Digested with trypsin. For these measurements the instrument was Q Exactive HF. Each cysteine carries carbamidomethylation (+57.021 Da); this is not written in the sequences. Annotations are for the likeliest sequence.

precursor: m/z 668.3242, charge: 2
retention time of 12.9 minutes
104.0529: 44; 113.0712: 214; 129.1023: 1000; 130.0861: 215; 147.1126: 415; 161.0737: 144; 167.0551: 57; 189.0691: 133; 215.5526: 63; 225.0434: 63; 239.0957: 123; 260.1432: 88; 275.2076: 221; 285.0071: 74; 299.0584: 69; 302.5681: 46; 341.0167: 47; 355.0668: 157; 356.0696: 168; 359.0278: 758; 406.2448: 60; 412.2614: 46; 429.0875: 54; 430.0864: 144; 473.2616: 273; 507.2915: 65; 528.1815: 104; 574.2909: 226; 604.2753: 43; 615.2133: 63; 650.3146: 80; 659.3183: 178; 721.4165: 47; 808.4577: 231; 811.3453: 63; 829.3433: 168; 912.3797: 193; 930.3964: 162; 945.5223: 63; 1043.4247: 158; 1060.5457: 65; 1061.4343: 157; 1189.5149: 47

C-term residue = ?
K (lysine).

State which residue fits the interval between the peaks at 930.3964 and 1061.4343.
Here the gap is 131.0379, a match for methionine (M) with its residue mass of 131.0405.

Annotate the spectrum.
y1 +K = 147.1126; y2 +K = 275.2076; y3 +M = 406.2448; y4 +T = 507.2915; y6 +TI = 721.4165; y7 +S = 808.4577; y8 +H = 945.5223; y8++ = 473.2616; y9 +D = 1060.5457; b5 = 528.1815; b6 +S = 615.2133; b8 +TI = 829.3433; b9 +T = 930.3964; b10 +M = 1061.4343; b11 +K = 1189.5149; y1-H2O = 129.1023; y1-NH3 = 130.0861; b8-H2O = 811.3453; b9-H2O = 912.3797; b10-H2O = 1043.4247; prec-H2O++ = 659.3183; int(MK) = 260.1432; imm M = 104.0529

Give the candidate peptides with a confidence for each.
GM[Oxidation]ADHSTITMKK [confident]

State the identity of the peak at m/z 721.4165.
m/z 721.4165 is identified as y6, representing the last 6 residues (TITMKK), charge 1+.